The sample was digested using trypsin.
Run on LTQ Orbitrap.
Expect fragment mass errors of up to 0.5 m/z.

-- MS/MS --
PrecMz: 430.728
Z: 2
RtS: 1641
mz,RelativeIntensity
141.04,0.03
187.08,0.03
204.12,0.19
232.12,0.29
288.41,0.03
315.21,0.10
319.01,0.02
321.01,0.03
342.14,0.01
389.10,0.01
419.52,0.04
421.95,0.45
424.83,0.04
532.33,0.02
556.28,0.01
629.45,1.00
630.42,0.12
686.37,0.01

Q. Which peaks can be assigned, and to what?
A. 204.12 a2; 232.12 b2; 288.41 y2; 315.21 y5(2+); 421.95 precursor-H2O(2+); 629.45 y5; 630.42 y5+i; 686.37 b6

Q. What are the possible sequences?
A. C[Carbamidomethyl]APLMLR
Probability: 0.99

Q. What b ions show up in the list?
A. b2 and b6.

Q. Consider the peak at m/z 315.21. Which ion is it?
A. Assignment for m/z 315.21: y5(2+), i.e. the last 5 residues (PLMLR), charge 2+.

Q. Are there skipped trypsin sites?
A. Zero.

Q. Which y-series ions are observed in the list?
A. y2 and y5.